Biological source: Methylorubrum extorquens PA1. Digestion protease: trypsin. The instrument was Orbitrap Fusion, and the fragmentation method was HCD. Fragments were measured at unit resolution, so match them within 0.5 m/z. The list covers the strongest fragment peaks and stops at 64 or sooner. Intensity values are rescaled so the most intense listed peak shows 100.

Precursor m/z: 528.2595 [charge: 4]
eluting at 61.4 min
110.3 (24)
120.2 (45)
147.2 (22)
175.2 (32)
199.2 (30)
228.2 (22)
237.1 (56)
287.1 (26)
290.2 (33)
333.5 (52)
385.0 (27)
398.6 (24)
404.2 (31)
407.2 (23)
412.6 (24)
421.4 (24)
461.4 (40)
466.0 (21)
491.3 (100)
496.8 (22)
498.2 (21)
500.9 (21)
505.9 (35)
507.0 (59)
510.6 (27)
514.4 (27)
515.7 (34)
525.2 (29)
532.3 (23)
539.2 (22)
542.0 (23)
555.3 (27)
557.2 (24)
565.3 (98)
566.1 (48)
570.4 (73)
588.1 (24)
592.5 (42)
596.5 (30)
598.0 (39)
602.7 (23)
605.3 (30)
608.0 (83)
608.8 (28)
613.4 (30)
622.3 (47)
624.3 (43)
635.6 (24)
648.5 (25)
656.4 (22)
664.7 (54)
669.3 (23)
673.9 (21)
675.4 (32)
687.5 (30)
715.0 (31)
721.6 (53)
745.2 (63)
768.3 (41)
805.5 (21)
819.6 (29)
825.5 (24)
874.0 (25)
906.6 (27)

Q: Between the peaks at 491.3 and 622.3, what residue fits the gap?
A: The match is methionine (M): gap 131.0, residue mass 131.0.

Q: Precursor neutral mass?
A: (m/z − 1.00728) × 4 = 2109.009 Da.

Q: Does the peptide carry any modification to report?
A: Negative.

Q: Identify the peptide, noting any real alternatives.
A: VHGGWALVHDGPFDMSASVK
Chance of being right: 0.99

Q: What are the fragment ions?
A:
491.3 y_5
565.3 b_11 2+
745.2 b_14 2+
237.1 b_2
622.3 y_6
120.2 Imm-F
404.2 y_4
687.5 b_13 2+
147.2 y_1
228.2 y_2-H2O

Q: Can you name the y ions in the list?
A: y1, y4, y5 and y6.

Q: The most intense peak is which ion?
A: Identity of m/z 491.3: y_5 - the last 5 residues (SASVK), charge 1+.

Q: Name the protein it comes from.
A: Squalene--hopene cyclase (shc, A0A1S1NYH7), residues 90 to 109.